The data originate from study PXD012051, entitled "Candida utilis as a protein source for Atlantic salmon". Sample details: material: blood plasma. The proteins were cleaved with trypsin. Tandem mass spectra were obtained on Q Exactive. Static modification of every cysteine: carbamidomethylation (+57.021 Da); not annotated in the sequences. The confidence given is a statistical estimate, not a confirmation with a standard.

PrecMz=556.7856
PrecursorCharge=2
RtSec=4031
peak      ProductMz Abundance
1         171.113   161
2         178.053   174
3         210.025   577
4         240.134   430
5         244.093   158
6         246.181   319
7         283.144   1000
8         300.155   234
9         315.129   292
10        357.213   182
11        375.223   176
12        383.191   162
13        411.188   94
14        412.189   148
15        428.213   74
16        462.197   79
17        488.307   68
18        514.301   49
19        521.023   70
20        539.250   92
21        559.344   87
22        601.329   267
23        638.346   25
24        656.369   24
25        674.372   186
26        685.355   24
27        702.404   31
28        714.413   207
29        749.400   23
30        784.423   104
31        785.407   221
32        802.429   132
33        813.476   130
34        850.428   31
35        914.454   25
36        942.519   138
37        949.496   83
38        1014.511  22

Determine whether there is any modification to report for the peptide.
No, nothing to report.

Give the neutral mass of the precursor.
A neutral mass of 1111.557 Da follows from (m/z − 1.00728) × 2.

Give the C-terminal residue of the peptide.
V = valine.

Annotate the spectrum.
283.144 = a2; 246.181 = y2; 315.129 = internal-QDA; 300.155 = internal-DAI; 785.407 = y7-NH3; 674.372 = y6; 357.213 = y3-H2O; 375.223 = y3; 244.093 = internal-QD; 802.429 = y7; 784.423 = y7-H2O; 559.344 = y5; 949.496 = y8; 462.197 = internal-FQDA; 428.213 = internal-QDAI; 488.307 = y4

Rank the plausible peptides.
YFQDAIEKV
Match confidence: 0.99
Alternatives: none

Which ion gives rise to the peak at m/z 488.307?
m/z 488.307 is y4: the last 4 residues (IEKV), charge 1+.

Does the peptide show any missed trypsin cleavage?
It contains 1, located after K8.